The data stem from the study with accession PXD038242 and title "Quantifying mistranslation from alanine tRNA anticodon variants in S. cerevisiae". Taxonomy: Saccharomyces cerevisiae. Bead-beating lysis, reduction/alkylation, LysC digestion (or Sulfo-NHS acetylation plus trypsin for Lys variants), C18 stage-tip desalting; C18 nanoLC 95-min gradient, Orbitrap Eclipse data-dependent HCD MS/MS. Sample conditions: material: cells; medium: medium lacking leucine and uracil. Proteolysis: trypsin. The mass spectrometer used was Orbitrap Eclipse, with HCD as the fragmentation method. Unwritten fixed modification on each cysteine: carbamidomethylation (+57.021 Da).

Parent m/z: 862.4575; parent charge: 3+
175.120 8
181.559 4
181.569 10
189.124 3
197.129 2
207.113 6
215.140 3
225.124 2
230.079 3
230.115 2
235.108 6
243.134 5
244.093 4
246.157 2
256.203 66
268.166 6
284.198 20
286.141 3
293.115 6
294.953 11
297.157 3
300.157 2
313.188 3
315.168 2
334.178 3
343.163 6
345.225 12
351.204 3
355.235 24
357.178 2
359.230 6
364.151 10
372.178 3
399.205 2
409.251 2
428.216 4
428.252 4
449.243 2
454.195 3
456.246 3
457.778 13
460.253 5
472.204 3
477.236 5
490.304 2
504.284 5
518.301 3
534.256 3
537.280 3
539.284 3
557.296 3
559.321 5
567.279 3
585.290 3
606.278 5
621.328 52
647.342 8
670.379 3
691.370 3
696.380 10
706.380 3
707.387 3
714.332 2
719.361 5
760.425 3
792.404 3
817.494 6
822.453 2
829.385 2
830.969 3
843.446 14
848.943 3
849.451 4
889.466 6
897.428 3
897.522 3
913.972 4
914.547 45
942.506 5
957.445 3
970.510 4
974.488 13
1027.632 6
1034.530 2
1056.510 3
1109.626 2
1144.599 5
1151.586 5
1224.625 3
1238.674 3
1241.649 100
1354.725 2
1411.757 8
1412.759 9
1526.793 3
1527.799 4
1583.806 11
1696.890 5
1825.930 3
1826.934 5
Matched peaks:
| m/z | ion |
|---|---|
| 175.120 | y1 |
| 207.113 | int. AY-CO |
| 215.140 | int. EI-CO |
| 225.124 | int. EI-H2O |
| 230.079 | int. GDG |
| 235.108 | int. AY |
| 243.134 | int. EI |
| 246.157 | y2 |
| 256.203 | a2 |
| 268.166 | int. PK[Acetyl] |
| 284.198 | b2 |
| 286.141 | int. LGD |
| 293.115 | int. YE |
| 300.157 | int. ELG |
| 315.168 | b5-H2O^2+ |
| 343.163 | int. LGDG |
| 345.225 | y3 |
| 355.235 | b3 |
| 364.151 | int. AYE |
| 372.178 | int. EIE |
| 399.205 | int. PK[Acetyl]M |
| 460.253 | y4 |
| 477.236 | int. IAYE |
| 490.304 | a4 |
| 518.301 | b4 |
| 559.321 | y5 |
| 621.328 | y10^2+ |
| 647.342 | b5 |
| 696.380 | y6 |
| 706.380 | y12^2+ |
| 760.425 | b6 |
| 792.404 | y14^2+ |
| 843.446 | y7 |
| 848.943 | y15^2+ |
| 849.451 | y15^2+ 13C |
| 889.466 | b7 |
| 974.488 | y8 |
| 1034.530 | y18^2+ |
| 1144.599 | y9 |
| 1151.586 | y20^2+ |
| 1224.625 | y10-NH3 |
| 1241.649 | y10 |
| 1354.725 | y11 |
| 1411.757 | y12 |
| 1412.759 | y12 13C |
| 1526.793 | y13 |
| 1527.799 | y13 13C |
| 1583.806 | y14 |
| 1696.890 | y15 |
| 1825.930 | y16 |
| 1826.934 | y16 13C |
Call: K[Acetyl]IAYEIELGDGIPK[Acetyl]MFHVDVAR
Estimated confidence: high, 90%
Competing matches: none
Formula: C118H185N29O34S
Mass error: +5.7 ppm
Protein: Sterol 24-C-methyltransferase ERG6 (ERG6, P25087)
Protein positions: 240-261
Taxon: Saccharomyces cerevisiae
Residues whose order the peaks leave open: K1-I2